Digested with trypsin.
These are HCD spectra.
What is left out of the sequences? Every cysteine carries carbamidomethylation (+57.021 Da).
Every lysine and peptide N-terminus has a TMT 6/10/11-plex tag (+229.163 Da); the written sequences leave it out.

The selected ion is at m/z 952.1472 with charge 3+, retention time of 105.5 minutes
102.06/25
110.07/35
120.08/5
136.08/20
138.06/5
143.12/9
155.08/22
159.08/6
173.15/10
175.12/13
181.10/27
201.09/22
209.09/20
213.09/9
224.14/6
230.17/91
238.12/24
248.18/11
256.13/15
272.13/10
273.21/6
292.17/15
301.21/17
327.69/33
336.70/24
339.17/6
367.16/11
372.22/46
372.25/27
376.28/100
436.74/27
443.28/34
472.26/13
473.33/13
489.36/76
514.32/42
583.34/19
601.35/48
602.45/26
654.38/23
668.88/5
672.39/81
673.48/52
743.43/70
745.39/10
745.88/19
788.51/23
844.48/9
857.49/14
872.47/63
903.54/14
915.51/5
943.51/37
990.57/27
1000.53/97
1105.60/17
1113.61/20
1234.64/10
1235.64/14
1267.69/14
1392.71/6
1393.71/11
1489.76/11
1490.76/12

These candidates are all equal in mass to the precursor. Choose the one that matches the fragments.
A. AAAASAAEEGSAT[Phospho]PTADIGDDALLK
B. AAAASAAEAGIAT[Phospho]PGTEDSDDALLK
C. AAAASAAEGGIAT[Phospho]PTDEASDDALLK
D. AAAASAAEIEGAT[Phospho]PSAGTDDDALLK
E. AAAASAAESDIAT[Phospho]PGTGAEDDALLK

Select B (AAAASAAEAGIAT[Phospho]PGTEDSDDALLK). A count of matched b and y ions gives 14 for A, 23 for B, 15 for C, 14 for D and 14 for E.

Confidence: confident, 99%
Peak annotations:
m/z 376.28: y1
m/z 489.36: y2
m/z 602.45: y3
m/z 673.48: y4
m/z 788.51: y5
m/z 903.54: y6
m/z 990.57: y7
m/z 1105.60: y8
m/z 1234.64: y9
m/z 1392.71: y11
m/z 1489.76: y12
m/z 745.39: y12²⁺
m/z 301.21: b1
m/z 372.25: b2
m/z 443.28: b3
m/z 514.32: b4
m/z 601.35: b5
m/z 672.39: b6
m/z 743.43: b7
m/z 872.47: b8
m/z 943.51: b9
m/z 1000.53: b10
m/z 1113.61: b11
m/z 583.34: b5-H2O
m/z 654.38: b6-H2O
m/z 1267.69: b13-H3PO4
m/z 273.21: a1
m/z 844.48: a8
m/z 915.51: a9
m/z 155.08: int PG
m/z 159.08: int AS
m/z 201.09: int AE
m/z 238.12: int PGT-H2O
m/z 256.13: int PGT
m/z 272.13: int AAE
m/z 102.06: imm. E
m/z 230.17: intact tag
m/z 1235.64: y9 M+1
m/z 1490.76: y12 M+1